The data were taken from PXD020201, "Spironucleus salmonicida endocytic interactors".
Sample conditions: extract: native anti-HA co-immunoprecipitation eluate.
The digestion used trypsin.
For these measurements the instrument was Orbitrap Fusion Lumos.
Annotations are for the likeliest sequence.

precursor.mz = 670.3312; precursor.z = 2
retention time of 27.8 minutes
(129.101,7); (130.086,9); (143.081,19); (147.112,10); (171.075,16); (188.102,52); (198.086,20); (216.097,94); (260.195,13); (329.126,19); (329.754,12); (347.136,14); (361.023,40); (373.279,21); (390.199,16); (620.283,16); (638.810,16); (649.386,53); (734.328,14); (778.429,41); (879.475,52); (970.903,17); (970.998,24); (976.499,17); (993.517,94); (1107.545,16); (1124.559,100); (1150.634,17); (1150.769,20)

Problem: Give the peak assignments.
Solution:
147.112 → y1 +K
260.195 → y2 +I
373.279 → y3 +L
649.386 → y5 +FE
778.429 → y6 +E
879.475 → y7 +T
993.517 → y8 +N
1124.559 → y9 +M
216.097 → b2 +NT
347.136 → b3 +M
129.101 → y1-H2O
130.086 → y1-NH3
976.499 → y8-NH3
198.086 → b2-H2O
329.126 → b3-H2O
188.102 → a2
390.199 → int. FEL

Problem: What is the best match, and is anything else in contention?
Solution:
  NTMNTEFELIK: confident

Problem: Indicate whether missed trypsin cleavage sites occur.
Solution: None were missed.